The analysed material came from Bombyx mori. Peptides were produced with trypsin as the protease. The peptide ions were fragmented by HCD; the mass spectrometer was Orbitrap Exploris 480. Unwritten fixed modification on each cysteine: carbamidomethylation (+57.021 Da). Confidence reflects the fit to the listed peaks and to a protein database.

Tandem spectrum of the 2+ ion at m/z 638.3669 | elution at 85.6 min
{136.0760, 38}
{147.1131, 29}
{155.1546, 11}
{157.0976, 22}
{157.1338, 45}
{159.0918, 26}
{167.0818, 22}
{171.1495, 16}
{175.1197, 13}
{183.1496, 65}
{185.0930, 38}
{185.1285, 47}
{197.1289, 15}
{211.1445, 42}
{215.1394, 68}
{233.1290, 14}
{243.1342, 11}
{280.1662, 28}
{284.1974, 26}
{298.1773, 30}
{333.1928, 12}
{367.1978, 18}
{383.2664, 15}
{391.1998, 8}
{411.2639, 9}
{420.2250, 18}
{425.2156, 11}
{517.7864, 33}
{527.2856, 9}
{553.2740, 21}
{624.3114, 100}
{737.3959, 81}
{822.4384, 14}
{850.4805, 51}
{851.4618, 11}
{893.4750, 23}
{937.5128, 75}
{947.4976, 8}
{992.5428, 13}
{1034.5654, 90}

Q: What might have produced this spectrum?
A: AIVVAGDIAVYGK - secure

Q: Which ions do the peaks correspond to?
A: 185.1285: b2, 157.1338: a2, 136.0760: imm Y, 147.1131: y1, 284.1974: b3, 893.4750: y9, 367.1978: y3, 383.2664: b4, 822.4384: y8, 992.5428: y10, 391.1998: internal AVYG
Likely also present: ELPSLIAQSYR, charge 2, m/z 638.85; its peaks: 175.1197: y1, 243.1342: b2, 425.2156: y3, 553.2740: y4, 624.3114: y5, 737.3959: y6, 850.4805: y7, 937.5128: y8, 1034.5654: y9